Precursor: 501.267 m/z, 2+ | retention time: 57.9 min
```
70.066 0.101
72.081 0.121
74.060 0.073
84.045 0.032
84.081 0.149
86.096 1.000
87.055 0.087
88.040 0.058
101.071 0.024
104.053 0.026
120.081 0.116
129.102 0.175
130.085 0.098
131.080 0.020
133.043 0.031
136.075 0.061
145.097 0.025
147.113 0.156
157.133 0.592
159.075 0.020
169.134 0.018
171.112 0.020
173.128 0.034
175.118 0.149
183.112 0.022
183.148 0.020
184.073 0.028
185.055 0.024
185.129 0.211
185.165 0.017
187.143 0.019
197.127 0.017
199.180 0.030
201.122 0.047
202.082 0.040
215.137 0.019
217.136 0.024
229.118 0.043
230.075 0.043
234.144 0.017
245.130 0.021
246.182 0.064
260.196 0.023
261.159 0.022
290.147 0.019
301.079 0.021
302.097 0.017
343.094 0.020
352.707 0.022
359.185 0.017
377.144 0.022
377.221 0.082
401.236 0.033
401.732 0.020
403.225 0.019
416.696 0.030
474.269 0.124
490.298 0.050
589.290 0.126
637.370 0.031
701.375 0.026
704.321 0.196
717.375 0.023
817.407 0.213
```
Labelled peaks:
ion	m/z
y1 +R	175.12
y2 +D	290.15
y3 +L	403.23
y4 +A	474.27
y5 +D	589.29
y6 +D	704.32
y7 +I	817.41
b2 +AI	185.13
a2	157.13
ID-CO internal	201.12
ID internal	229.12
DDA internal	302.10
Imm-L/I	86.10
Imm-D	88.04
Peptide: AIIDDALDR
How sure: high
Other contenders: none in contention
Chemical formula: C42H72N12O16 | Calculated monoisotopic mass: 1000.5189 Da | Explained intensity: 56% | Bond coverage: 7 of 8 | Neutral mass: 1000.519 Da | Residues the ladder does not order: A1-I2

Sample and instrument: The specimen is from Saccharomyces cerevisiae. Experimental condition: strain: S288c (ATCC 204508); material: tryptic digest of whole cells with spiked-in protein digests; spike-in mixture: sample 1. The sample was digested using trypsin. The peptide ions were fragmented by HCD; the mass spectrometer was Q Exactive.